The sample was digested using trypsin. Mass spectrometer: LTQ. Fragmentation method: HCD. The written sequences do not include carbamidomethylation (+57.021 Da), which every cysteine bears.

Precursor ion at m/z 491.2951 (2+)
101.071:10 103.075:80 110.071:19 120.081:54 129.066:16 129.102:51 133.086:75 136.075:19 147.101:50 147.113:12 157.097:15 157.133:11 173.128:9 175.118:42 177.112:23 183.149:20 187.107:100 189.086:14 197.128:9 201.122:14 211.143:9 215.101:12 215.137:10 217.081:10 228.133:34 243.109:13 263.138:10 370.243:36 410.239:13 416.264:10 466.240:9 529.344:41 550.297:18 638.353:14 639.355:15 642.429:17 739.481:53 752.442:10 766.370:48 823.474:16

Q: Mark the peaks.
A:
739.48,y6
175.12,y1
529.34,y4
370.24,y6^2
642.43,y5
129.07,b2
243.11,b3
101.07,a2
416.26,y3

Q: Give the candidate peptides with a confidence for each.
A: AGNPILQLR
How sure: confident, 99%

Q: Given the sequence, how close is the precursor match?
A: The error is -1.1 ppm, given a calculated m/z of 491.2956.

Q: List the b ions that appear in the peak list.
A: b2 and b3.